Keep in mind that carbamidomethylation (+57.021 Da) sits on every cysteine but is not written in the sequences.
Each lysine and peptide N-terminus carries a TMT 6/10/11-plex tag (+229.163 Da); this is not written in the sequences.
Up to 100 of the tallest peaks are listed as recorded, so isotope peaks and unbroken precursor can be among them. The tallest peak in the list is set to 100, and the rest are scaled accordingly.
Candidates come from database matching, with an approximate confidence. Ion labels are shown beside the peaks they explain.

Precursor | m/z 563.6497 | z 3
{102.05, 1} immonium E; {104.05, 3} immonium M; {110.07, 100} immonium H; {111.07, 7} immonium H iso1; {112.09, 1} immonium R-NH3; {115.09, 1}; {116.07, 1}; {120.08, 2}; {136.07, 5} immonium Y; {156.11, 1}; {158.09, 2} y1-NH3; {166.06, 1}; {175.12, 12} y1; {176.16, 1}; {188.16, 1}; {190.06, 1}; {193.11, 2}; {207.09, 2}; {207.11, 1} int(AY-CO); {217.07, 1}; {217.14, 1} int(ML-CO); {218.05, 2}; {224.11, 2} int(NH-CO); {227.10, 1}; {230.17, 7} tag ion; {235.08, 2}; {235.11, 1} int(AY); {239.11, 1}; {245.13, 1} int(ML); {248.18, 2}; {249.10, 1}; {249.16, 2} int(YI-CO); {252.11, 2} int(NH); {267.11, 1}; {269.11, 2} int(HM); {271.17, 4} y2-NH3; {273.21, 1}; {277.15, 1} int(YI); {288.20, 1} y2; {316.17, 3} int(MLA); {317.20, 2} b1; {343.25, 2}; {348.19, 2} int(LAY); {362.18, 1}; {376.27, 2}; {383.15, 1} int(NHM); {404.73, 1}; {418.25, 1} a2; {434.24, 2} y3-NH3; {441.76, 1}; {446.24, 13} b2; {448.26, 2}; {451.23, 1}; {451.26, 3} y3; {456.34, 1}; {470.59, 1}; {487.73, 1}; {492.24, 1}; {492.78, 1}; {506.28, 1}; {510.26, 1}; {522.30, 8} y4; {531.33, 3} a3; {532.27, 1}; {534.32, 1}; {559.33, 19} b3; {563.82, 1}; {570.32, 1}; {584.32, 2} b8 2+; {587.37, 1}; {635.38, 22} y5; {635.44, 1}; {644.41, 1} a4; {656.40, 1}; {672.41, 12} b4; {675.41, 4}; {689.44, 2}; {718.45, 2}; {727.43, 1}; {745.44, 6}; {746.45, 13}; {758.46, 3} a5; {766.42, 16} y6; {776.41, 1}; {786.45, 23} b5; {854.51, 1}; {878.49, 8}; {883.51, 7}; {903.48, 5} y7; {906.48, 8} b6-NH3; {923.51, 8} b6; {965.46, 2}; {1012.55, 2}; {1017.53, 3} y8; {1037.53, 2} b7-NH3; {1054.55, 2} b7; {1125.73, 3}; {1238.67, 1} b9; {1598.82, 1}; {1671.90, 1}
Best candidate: SELINHMLAYIR
Est. probability: 99%
Mods: only the fixed ones
Error: -0.6 ppm
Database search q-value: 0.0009
From protein: Maestro heat-like repeat-containing protein family member 1 (NEMVEDRAFT_v1g89449, A7RPZ1)
Taxon: Nematostella vectensis
Order not shown by the fragments: none

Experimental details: The sample under study is from Nematostella vectensis. The sample: material: decellularized mesoglea (extracellular matrix). The proteins had been digested by trypsin. What were the spectra measured on? Q Exactive.